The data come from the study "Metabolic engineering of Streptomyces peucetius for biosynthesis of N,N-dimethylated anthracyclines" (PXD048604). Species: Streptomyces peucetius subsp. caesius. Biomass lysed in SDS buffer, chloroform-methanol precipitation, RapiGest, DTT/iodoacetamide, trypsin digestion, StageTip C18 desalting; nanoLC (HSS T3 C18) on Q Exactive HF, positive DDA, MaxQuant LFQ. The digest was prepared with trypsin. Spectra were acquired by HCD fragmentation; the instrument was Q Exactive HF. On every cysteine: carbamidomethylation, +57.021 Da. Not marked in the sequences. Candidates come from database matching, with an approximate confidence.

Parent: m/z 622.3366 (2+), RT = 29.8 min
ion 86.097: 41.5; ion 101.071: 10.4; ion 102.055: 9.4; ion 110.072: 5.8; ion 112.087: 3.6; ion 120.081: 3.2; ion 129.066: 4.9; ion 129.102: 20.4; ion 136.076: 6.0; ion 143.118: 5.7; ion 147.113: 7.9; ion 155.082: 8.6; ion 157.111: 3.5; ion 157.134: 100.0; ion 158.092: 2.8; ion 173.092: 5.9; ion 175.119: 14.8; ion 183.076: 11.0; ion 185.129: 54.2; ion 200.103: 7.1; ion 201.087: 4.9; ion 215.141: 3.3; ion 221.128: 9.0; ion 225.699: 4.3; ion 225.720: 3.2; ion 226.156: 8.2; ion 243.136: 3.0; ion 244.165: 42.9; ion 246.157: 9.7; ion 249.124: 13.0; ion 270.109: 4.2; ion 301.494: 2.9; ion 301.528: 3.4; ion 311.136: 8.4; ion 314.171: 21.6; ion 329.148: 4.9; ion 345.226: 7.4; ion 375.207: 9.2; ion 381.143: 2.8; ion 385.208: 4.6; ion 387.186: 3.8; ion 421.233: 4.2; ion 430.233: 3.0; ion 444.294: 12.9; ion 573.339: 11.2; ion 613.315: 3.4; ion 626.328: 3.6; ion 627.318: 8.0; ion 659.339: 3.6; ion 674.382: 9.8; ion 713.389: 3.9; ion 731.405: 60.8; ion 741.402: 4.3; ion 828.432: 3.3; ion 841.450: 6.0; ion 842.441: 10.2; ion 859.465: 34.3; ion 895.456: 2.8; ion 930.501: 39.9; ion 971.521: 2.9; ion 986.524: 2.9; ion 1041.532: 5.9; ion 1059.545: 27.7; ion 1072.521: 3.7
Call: AIEAQGTEVVRA (99%)
Modifications: none | Chemical formula: C52H90N16O19 | Calculated monoisotopic mass: 1242.6568 Da | Error: +1.5 ppm | Bond coverage: 9 of 11 | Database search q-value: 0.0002 | Source protein: Lactose phosphotransferase system repressor (OGH68_01955, A0ABY6I247) | Precursor neutral mass: 1242.659 Da
Ion assignments: 86.097 = L/I immonium, 101.071 = Q immonium, 102.055 = E immonium, 112.087 = R-17 immonium, 157.134 = a(2), 173.092 = internal EA-28, 183.076 = internal EA-18, 185.129 = b(2), 200.103 = internal AQ, 201.087 = internal EA, 215.141 = internal IE-28, 243.136 = internal IE, 246.157 = y(2), 311.136 = internal EAQ-18, 314.171 = b(3), 329.148 = internal EAQ, 345.226 = y(3), 385.208 = b(4), 387.186 = internal GTEV, 421.233 = y(8)-18^2, 430.233 = y(8)^2, 444.294 = y(4), 573.339 = y(5), 674.382 = y(6), 713.389 = y(7)-18, 731.405 = y(7), 841.450 = y(8)-18, 842.441 = y(8)-17, 859.465 = y(8), 930.501 = y(9), 1041.532 = y(10)-18, 1059.545 = y(10)